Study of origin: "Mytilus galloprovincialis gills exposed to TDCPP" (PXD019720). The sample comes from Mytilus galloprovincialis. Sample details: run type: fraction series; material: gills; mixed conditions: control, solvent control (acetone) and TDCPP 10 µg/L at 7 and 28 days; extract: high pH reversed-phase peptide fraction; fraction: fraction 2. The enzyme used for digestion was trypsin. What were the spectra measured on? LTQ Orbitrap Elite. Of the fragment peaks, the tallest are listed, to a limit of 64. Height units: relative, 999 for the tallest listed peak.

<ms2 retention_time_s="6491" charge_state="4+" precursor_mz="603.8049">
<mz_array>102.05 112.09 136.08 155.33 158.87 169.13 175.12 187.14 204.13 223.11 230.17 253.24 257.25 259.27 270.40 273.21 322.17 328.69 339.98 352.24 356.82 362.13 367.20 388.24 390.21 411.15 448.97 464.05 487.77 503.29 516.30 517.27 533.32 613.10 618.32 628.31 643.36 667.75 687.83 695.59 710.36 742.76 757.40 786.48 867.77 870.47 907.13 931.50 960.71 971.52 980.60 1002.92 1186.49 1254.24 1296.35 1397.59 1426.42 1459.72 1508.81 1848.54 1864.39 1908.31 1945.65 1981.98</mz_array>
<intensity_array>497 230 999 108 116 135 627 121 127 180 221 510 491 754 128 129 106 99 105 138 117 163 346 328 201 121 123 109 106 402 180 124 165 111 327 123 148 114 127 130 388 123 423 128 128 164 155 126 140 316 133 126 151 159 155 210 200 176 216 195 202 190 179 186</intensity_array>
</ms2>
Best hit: [TMT6plex]-ASQREDSYEETIRDLTNR
Certainty: fairly high
Modified residues: a TMT 6/10/11-plex tag on the N-terminus
Elemental formula: C96[13C]4H163N30[15N]O38
Mass error: +1.0 ppm
Bond coverage: 6 of 17
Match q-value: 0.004
Residues the ladder does not order: A1-S2, R4-R13, T16-N17
Labelled peaks: 136.08 immonium Y, 175.12 y1, 102.05 immonium E, 757.40 y6-17, 503.29 y4, 388.24 b2, 618.32 y5, 971.52 y8-17, 112.09 immonium R-17, 230.17 whole tag, 390.21 y3, 516.30 b3, 870.47 y7-17, 273.21 a1